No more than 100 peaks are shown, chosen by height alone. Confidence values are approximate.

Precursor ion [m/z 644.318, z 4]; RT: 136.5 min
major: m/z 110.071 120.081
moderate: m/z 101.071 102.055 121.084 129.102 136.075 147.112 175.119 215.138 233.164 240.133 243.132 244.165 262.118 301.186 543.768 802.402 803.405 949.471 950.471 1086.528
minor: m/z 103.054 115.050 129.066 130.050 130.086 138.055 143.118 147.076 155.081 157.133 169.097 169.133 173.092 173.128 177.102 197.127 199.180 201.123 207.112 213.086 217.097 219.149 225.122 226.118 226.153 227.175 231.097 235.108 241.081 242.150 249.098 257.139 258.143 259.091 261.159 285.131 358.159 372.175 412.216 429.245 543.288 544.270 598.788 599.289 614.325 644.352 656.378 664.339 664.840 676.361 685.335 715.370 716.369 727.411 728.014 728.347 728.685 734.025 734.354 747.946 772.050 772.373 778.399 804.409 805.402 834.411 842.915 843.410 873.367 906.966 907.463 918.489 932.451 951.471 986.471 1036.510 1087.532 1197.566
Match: GGFIEEEKEDLLQHFSTANQGPK (very high)
Formula: C113H172N30O39
Protein: RNA-binding protein 27 (RBM27, Q9P2N5)
Location: 981-1003
Labelled peaks: y1 = 147.112; y2 = 244.165; y3 = 301.186; y4 = 429.245; y5 = 543.288; y6 = 614.325; y7 = 715.370; y8 = 802.402; y9 = 949.471; y10 = 1086.528; y10^2 = 543.768; y12^2 = 664.339; y14^2 = 778.399; y15^2 = 842.915; y16^2 = 906.966; y19^3 = 734.025; b2 = 115.050; b3 = 262.118; y1-H2O = 129.102; y1-NH3 = 130.086; y2-H2O = 226.153; y4-NH3 = 412.216; y9-NH3 = 932.451; y11-NH3 = 1197.566; y11-H2O^2 = 598.788; int. GP = 155.081; int. TA = 173.092; int. LL-CO = 199.180; int. FS-CO = 207.112; int. IE-CO = 215.138; int. FS-H2O = 217.097; int. IE-H2O = 225.122; int. LL = 227.175; int. EE-CO = 231.097; int. FI-CO = 233.164; int. FS = 235.108; int. EK-H2O = 240.133; int. EE-H2O = 241.081; int. LQ = 242.150; int. IE = 243.132; int. EK = 258.143; int. EE = 259.091; int. FI = 261.159; int. EDL = 358.159; int. IEE = 372.175; imm Q = 101.071; imm E = 102.055; imm H = 110.071; imm F = 120.081; imm F 13C = 121.084; y10^2 13C = 544.270; y11-H2O^2 13C = 599.289; y12^2 13C = 664.840; y7 13C = 716.369; y19^3 13C = 734.354; y8 13C = 803.405; y8 13C2 = 804.409; y15^2 13C = 843.410; y16^2 13C = 907.463; y9 13C = 950.471; y9 13C2 = 951.471; y10 13C = 1087.532

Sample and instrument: Source species: Homo sapiens. Which fragmentation method? HCD.